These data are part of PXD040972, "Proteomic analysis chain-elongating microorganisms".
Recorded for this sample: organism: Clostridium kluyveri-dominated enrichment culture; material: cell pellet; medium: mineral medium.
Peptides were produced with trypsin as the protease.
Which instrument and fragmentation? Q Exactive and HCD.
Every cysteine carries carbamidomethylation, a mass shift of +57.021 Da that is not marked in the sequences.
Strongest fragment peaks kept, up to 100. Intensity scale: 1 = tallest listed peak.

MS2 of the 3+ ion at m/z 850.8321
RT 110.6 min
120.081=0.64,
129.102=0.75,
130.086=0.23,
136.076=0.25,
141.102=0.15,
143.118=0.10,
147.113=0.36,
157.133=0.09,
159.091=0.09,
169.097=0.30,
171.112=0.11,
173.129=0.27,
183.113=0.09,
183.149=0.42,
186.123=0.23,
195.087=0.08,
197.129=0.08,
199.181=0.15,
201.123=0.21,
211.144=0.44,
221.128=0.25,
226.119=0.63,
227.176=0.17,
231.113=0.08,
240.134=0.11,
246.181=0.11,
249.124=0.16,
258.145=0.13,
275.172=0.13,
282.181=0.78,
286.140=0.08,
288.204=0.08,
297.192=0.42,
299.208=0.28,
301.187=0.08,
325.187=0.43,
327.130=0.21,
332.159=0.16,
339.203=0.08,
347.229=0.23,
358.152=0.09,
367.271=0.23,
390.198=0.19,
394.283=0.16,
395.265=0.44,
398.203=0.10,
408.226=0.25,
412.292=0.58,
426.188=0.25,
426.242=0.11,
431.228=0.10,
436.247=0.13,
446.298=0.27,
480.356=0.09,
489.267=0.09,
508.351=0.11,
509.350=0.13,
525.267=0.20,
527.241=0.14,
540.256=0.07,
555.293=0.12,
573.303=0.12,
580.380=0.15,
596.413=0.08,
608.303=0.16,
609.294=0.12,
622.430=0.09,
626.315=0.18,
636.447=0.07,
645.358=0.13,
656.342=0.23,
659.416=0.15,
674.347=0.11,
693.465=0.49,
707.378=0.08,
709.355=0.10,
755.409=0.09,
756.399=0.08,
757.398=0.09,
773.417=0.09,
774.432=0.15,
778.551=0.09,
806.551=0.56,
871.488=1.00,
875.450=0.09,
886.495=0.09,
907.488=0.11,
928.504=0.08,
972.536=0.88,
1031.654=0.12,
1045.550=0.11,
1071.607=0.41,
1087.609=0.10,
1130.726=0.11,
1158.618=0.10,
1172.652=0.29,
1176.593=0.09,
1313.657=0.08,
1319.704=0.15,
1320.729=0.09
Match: IGKLPIAIPAGVTFTVTPDNVVTVK
Confidence: 0.99
Mods: none
Precursor mass error: -3.4 ppm
Intensity explained: 69%
Bond coverage: 19 of 24
Order taken from the database: I1-G2, P9-G11, T13-F14, N20-V21
What each peak is:
120.081,immonium F
129.102,y1-H2O
130.086,y1-NH3
141.102,b3-H2O++
143.118,a2
147.113,y1
169.097,PA internal
171.112,b2
173.129,VT-CO internal
183.113,VT-H2O internal
183.149,LP-CO internal
186.123,GK internal
201.123,VT internal
211.144,LP internal
221.128,TF-CO internal
226.119,PAG internal
231.113,TF-H2O internal
240.134,GVT-H2O internal
246.181,y2
249.124,TF internal
258.145,GVT internal
282.181,b3-NH3
299.208,b3
325.187,PAGV internal
327.130,PDN internal
339.203,IPAG internal
347.229,y3
394.283,b4-H2O
395.265,b4-NH3
412.292,b4
436.247,y8++
446.298,y4
509.350,b5
525.267,PDNVV internal
573.303,PAGVTF internal
622.430,b6
626.315,PDNVVT internal
659.416,y6
693.465,b7
774.432,y7
778.551,a8
806.551,b8
871.488,y8
972.536,y9
1031.654,b11
1071.607,y10
1130.726,b12
1172.652,y11